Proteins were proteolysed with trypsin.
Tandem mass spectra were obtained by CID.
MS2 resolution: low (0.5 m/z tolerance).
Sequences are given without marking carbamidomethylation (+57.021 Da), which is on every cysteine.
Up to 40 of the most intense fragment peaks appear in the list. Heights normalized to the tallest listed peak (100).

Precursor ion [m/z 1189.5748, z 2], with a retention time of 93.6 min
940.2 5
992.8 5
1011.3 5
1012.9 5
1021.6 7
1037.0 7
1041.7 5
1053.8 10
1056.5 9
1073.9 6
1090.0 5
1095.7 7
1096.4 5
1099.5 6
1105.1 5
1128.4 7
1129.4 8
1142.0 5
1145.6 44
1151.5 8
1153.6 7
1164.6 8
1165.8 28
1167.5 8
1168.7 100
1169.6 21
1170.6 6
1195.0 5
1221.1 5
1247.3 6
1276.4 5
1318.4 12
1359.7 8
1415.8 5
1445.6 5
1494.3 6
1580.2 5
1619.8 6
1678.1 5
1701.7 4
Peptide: AYSAVVFDSLINFVCHTCFK
Probability: 0.60
Next best: PHFNQLFKSKGNYDEGFGHR (confidence 0.10); something unlisted (confidence 0.30)
Different peptides fit this precursor.
Neutral mass: 2377.135 Da
Fragment matches for the leading candidate:
1053.8 → b10